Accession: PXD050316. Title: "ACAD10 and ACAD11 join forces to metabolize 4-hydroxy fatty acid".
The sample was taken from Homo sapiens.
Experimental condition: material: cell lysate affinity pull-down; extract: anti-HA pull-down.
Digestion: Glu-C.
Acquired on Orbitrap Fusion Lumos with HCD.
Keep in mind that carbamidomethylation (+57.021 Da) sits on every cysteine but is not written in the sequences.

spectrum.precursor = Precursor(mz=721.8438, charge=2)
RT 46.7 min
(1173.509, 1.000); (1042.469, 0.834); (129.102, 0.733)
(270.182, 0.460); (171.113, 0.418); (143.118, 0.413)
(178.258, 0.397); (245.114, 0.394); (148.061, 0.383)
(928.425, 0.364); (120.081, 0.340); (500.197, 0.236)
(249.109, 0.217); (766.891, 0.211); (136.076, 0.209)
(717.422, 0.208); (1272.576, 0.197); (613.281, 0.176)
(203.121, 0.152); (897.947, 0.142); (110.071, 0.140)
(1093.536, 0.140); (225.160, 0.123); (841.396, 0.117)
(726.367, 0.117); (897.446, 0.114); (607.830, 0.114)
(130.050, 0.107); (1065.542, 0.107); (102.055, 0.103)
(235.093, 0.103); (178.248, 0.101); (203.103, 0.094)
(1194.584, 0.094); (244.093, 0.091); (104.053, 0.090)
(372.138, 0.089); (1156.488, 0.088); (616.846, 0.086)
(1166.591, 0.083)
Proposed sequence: unknown
Neutral mass: 1441.673 Da